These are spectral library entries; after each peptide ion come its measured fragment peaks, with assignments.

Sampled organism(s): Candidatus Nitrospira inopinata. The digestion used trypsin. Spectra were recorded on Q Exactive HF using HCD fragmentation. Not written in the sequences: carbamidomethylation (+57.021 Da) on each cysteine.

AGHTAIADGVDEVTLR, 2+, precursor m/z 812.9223
1. 1074.545 ... 999 <y10>
2. 888.480 ... 810 <y8>
3. 1003.507 ... 643 <y9>
4. 266.125 ... 585 <b3>
5. 438.211 ... 585 <b5>
6. 212.041 ... 542
7. 420.200 ... 522 <b5-H2O>
8. 617.363 ... 466 <y5>
9. 367.173 ... 464 <b4>
10. 1187.630 ... 455 <y11>
11. 1258.667 ... 442 <y12>
12. 530.800 ... 441
13. 175.119 ... 419 <y1>
14. 241.998 ... 369
15. 1359.717 ... 324 <y13>
16. 551.295 ... 292 <b6>
17. 239.114 ... 247 <int HT>
18. 533.284 ... 244 <b6-H2O>
19. 804.418 ... 243 <precursor-H2O++ isotope>
20. 210.026 ... 242
21. 803.915 ... 214 <precursor-H2O++>
22. 144.048 ... 202
23. 739.885 ... 187 <y14-H2O++>
24. 349.162 ... 186 <b4-H2O>
25. 459.271 ... 184
26. 248.115 ... 181 <b3-H2O>
27. 249.160 ... 160
28. 622.333 ... 151 <b7>
29. 277.155 ... 150
30. 392.205 ... 140
31. 178.054 ... 132
32. 488.320 ... 131 <y4>
33. 523.301 ... 130 <a6>
34. 636.334 ... 127
35. 695.341 ... 125
36. 410.216 ... 124 <a5>
37. 136.076 ... 117
38. 127.087 ... 114
39. 804.856 ... 109
40. 337.072 ... 108
41. 195.088 ... 105 <int GH>
42. 949.457 ... 105
43. 604.321 ... 105 <b7-H2O>
44. 688.354 ... 104
45. 323.147 ... 103
46. 1260.589 ... 102
47. 732.389 ... 101 <y6>
48. 1078.501 ... 97
49. 938.403 ... 96
50. 129.103 ... 93
51. 695.674 ... 85
52. 339.179 ... 84 <a4>
53. 223.988 ... 82
54. 748.890 ... 82 <y14++>
55. 394.185 ... 82
56. 972.011 ... 79
57. 1069.561 ... 75
58. 459.015 ... 74
59. 160.043 ... 71
60. 973.487 ... 68
61. 1189.564 ... 68
62. 221.104 ... 67 <int HT-H2O>
63. 509.296 ... 66
64. 986.481 ... 65 <y9-NH3>
Est. probability: 0.99

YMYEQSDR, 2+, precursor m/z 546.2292
1. 219.113 ... 999
2. 797.344 ... 989 <y6>
3. 267.117 ... 825 <a2>
4. 136.076 ... 800 <immonium Y>
5. 634.280 ... 307 <y5>
6. 175.119 ... 284 <y1>
7. 505.238 ... 261 <y4>
8. 928.385 ... 192 <y7>
9. 295.112 ... 189 <b2>
10. 330.178 ... 84
11. 377.179 ... 79 <y3>
12. 265.119 ... 72 <int YE-CO>
13. 293.114 ... 63 <int YE>
14. 104.054 ... 58 <immonium M>
15. 86.097 ... 50
16. 616.269 ... 49 <y5-H2O>
17. 488.210 ... 48 <y4-NH3>
18. 174.092 ... 44
19. 110.072 ... 44
20. 780.318 ... 42 <y6-NH3>
21. 344.182 ... 39
22. 88.591 ... 37
23. 144.114 ... 37
24. 127.087 ... 36
25. 313.151 ... 34
26. 487.227 ... 33 <y4-H2O>
27. 101.072 ... 32 <immonium Q>
28. 158.093 ... 27 <y1-NH3>
29. 247.108 ... 27
30. 421.172 ... 25 <int YEQ>
31. 197.129 ... 24
32. 91.055 ... 23
33. 429.246 ... 23
34. 222.095 ... 22
35. 779.335 ... 22 <y6-H2O>
36. 290.147 ... 21 <y2>
37. 360.152 ... 20 <y3-NH3>
38. 164.071 ... 20
39. 84.082 ... 20
40. 147.044 ... 19
41. 119.049 ... 19
42. 129.103 ... 19
43. 84.045 ... 17 <immonium E-H2O>
44. 278.085 ... 17
45. 112.088 ... 17 <immonium R-NH3>
46. 285.156 ... 17
47. 240.098 ... 16
48. 761.321 ... 15
49. 399.177 ... 15 <y6++>
50. 116.071 ... 15
51. 273.119 ... 15 <y2-NH3>
52. 599.244 ... 14
53. 219.104 ... 14
54. 470.201 ... 14
55. 458.174 ... 13 <b3>
56. 537.283 ... 13
57. 412.220 ... 13
58. 102.056 ... 13 <immonium E>
59. 88.595 ... 12
60. 386.240 ... 12
61. 169.134 ... 12
62. 617.255 ... 11 <y5-NH3>
63. 184.043 ... 11
64. 719.333 ... 11
Est. probability: 0.99

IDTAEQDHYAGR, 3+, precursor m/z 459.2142
1. 450.713 ... 999
2. 380.210 ... 933
3. 334.186 ... 909
4. 466.278 ... 771
5. 603.301 ... 717 <y5>
6. 437.723 ... 650
7. 175.119 ... 535 <y1>
8. 455.250 ... 533
9. 466.242 ... 528 <y4>
10. 201.124 ... 488 <a2>
11. 718.328 ... 479 <y6>
12. 846.386 ... 444 <y7>
13. 523.737 ... 435 <y9++>
14. 479.214 ... 429 <y8-H2O++>
15. 229.119 ... 413 <b2>
16. 230.636 ... 392
17. 303.178 ... 377 <y3>
18. 574.262 ... 368 <y10++>
19. 975.429 ... 362 <y8>
20. 173.093 ... 341 <int TA>
21. 199.072 ... 289 <int DT-H2O>
22. 270.109 ... 287
23. 145.098 ... 279 <int TA-CO>
24. 183.113 ... 271
25. 622.768 ... 269 <y11-H2O++>
26. 631.775 ... 269 <y11++>
27. 488.219 ... 248 <y8++>
28. 650.338 ... 231
29. 415.185 ... 205 <y7-NH3++>
30. 629.301 ... 196
31. 232.141 ... 195 <y2>
32. 102.056 ... 192 <immonium E>
33. 110.072 ... 186 <immonium H>
34. 217.082 ... 186 <int DT>
35. 414.692 ... 175 <y7-H2O++>
36. 708.405 ... 174
37. 503.776 ... 166
38. 298.194 ... 164
39. 558.264 ... 159
40. 189.087 ... 157 <int DT-CO>
41. 201.087 ... 155 <int AE>
42. 233.643 ... 152
43. 1046.469 ... 143 <y9>
44. 423.697 ... 142 <y7++>
45. 302.154 ... 127 <y5++>
46. 441.252 ... 122
47. 144.066 ... 106
48. 101.072 ... 105 <immonium Q>
49. 112.088 ... 104 <immonium R-NH3>
50. 829.359 ... 102 <y7-NH3>
51. 763.422 ... 101
52. 242.114 ... 95
53. 369.225 ... 91
54. 505.728 ... 90
55. 592.271 ... 87
56. 227.103 ... 86
57. 129.103 ... 86
58. 957.421 ... 84 <y8-H2O>
59. 192.628 ... 83
60. 565.256 ... 79 <y10-H2O++>
61. 390.728 ... 78
62. 240.098 ... 74
63. 323.668 ... 72
64. 157.134 ... 71
Est. probability: 0.99

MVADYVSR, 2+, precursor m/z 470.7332
1. 203.122 ... 999 <a2>
2. 710.348 ... 623 <y6>
3. 104.053 ... 357 <immonium M>
4. 158.100 ... 337
5. 524.284 ... 313 <y4>
6. 231.117 ... 197 <b2>
7. 639.311 ... 142 <y5>
8. 72.082 ... 126 <immonium V>
9. 809.416 ... 104 <y7>
10. 175.119 ... 100 <y1>
11. 350.135 ... 72 <int ADY>
12. 136.076 ... 71 <immonium Y>
13. 86.097 ... 45
14. 361.220 ... 43 <y3>
15. 245.125 ... 41 <y2-NH3>
16. 262.152 ... 39 <y2>
17. 129.103 ... 35
18. 70.066 ... 31
19. 143.118 ... 23 <int VA-CO>
20. 344.193 ... 22 <y3-NH3>
21. 78.925 ... 21
22. 449.203 ... 20 <int VADY>
23. 110.072 ... 18
24. 158.093 ... 18 <y1-NH3>
25. 692.338 ... 18 <y6-H2O>
26. 302.154 ... 17 <b3>
27. 112.088 ... 16 <immonium R-NH3>
28. 421.209 ... 15
29. 155.118 ... 15
30. 279.098 ... 15 <int DY>
31. 171.113 ... 14 <int VA>
32. 186.095 ... 13
33. 356.692 ... 13
34. 74.061 ... 13
35. 84.082 ... 13
36. 235.144 ... 13
37. 693.322 ... 12 <y6-NH3>
38. 286.139 ... 11 <int VAD>
39. 187.072 ... 11 <int AD>
40. 341.267 ... 10
41. 115.087 ... 10
Est. probability: 0.99

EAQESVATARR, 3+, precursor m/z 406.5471
1. 380.726 ... 999 <y7++>
2. 445.247 ... 865 <y8++>
3. 500.763 ... 813 <y9-NH3++>
4. 471.268 ... 672
5. 155.082 ... 667
6. 131.082 ... 520
7. 491.758 ... 503
8. 129.103 ... 413
9. 183.077 ... 409 <b2-H2O>
10. 509.277 ... 406 <y9++>
11. 101.072 ... 392 <immonium Q>
12. 175.119 ... 392 <y1>
13. 436.242 ... 384 <y8-H2O++>
14. 287.675 ... 344 <y5++>
15. 173.129 ... 321
16. 333.850 ... 265
17. 337.209 ... 247 <y6++>
18. 159.077 ... 240
19. 173.093 ... 230 <a2>
20. 557.316 ... 219 <y5-NH3>
21. 311.135 ... 210 <b3-H2O>
22. 307.994 ... 193
23. 127.087 ... 188
24. 544.796 ... 166 <y10++>
25. 110.072 ... 146
26. 159.113 ... 129 <int SV-CO>
27. 102.056 ... 126 <a1>
28. 486.278 ... 124 <y4-NH3>
29. 200.103 ... 122 <int AQ>
30. 322.198 ... 121
31. 216.135 ... 119
32. 429.252 ... 118
33. 241.082 ... 116
34. 236.138 ... 112
35. 374.216 ... 110
36. 599.364 ... 108
37. 500.271 ... 108 <y9-H2O++>
38. 112.088 ... 97 <immonium R-NH3>
39. 574.342 ... 92 <y5>
40. 303.178 ... 86
41. 201.124 ... 86
42. 242.114 ... 84
43. 508.308 ... 81
44. 389.215 ... 79
45. 252.156 ... 78 <y4++>
46. 187.108 ... 77 <int SV>
47. 129.066 ... 74
48. 87.056 ... 68
49. 110.060 ... 63
50. 385.233 ... 62 <y3-NH3>
51. 327.846 ... 60
52. 420.738 ... 59
53. 381.178 ... 59
54. 503.305 ... 58 <y4>
55. 381.204 ... 56
56. 507.809 ... 56
57. 258.108 ... 55 <int QE>
58. 141.102 ... 54
59. 491.267 ... 53
60. 214.914 ... 50
61. 292.017 ... 49
62. 298.141 ... 48
63. 195.077 ... 46
64. 281.149 ... 45
Est. probability: 0.99